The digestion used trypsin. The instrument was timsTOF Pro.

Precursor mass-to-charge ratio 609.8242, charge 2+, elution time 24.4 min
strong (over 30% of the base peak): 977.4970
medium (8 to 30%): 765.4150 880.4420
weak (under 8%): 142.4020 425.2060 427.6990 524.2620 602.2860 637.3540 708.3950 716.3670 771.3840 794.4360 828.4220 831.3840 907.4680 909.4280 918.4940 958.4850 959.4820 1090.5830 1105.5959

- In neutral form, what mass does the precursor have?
  1217.634 Da, i.e. (m/z − 1.00728) × 2.

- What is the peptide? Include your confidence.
  AGLPDGAIVYDK (confidence 99%)

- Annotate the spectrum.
  977.50 y9+, 880.44 y8+, 765.42 y7+, 1090.58 y10+, 425.21 y3+, 959.48 y9-H2O+, 637.35 y5+, 524.26 y4+, 794.44 b9+, 708.40 y6+

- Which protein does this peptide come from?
  Lipase (L915_09898, W2GQR2), residues 375 to 386 (not unique: other genes encoding it, 2).